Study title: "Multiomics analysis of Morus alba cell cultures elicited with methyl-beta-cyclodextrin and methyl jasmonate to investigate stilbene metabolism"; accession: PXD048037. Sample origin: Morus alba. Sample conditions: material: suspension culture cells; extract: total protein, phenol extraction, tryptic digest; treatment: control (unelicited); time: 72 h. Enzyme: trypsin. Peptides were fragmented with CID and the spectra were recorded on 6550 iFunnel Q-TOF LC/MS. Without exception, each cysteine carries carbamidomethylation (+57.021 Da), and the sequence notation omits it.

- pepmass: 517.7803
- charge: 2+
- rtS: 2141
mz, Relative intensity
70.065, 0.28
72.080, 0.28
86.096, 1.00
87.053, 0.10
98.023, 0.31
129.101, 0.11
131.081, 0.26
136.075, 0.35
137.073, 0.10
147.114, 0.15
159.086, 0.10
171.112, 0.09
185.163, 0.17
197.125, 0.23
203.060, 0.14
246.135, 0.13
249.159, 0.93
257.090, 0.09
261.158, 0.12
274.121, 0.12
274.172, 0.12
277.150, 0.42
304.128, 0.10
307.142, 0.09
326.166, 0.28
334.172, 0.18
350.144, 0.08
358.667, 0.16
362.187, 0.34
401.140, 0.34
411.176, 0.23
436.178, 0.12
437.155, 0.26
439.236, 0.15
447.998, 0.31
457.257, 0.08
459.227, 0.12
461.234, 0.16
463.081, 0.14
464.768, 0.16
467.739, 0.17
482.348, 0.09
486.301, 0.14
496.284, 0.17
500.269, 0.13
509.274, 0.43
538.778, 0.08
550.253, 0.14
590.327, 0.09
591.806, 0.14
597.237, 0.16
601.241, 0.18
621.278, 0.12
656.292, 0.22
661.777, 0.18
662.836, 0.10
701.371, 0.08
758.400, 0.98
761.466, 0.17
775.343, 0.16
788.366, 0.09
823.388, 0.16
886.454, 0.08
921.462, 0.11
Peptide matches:
  LYGTNPLEK	probable
PTMs: none
Molecular formula: C47H75N11O15
Calculated monoisotopic mass: 1033.5444 Da
Precursor mass error: +1.6 ppm
Share of listed intensity explained: 42%
Bond coverage: 5 of 8
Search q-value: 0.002
Protein match: glutathione transferase (L484_011651, W9RF77)
Neutral mass: 1033.546 Da
Order not shown by the fragments: T4-N5, P6-E8
Marked peaks: y1 (147.114); y4 (486.301); y6 (701.371); y7 (758.400); y8 (921.462); y8(2+) (461.234); b2 (277.150); b3 (334.172); y1-H2O (129.101); a2 (249.159); precursor-NH3(2+) (509.274); internal-YGTN (436.178); imm P (70.065); imm L/I (86.096); imm N (87.053); imm Y (136.075)